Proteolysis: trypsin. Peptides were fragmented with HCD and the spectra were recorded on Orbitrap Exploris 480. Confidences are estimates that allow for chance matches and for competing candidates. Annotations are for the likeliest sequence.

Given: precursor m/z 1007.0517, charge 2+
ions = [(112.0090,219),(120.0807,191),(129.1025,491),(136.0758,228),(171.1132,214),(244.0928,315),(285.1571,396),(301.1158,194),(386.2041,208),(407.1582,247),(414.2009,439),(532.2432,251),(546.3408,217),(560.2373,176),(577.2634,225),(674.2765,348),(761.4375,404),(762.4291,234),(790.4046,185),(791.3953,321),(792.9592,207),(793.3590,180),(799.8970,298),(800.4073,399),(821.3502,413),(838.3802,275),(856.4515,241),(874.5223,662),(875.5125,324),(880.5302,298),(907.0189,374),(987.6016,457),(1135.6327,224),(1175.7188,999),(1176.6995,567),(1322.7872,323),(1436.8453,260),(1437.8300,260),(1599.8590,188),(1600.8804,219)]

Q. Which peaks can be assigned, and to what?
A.
- 880.5302: y8
- 1175.7188: y11 +PVV
- 1322.7872: y12 +F
- 1436.8453: y13 +N
- 171.1132: b2 +LG
- 285.1571: b3 +N
- 414.2009: b4 +E
- 577.2634: b5 +Y
- 838.3802: b7 +NF
- 799.8970: b14++
- 856.4515: b15++ +L
- 560.2373: b5-NH3
- 674.2765: b6-NH3
- 821.3502: b7-NH3
- 791.3953: b14-NH3++
- 386.2041: a4
- 244.0928: int NE
- 301.1158: int GNE
- 407.1582: int NEY
- 546.3408: int PVVHL
- 120.0807: F immonium
- 136.0758: Y immonium

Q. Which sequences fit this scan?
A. LGNEYNFPVVHLSQLLGL
Match probability: 0.99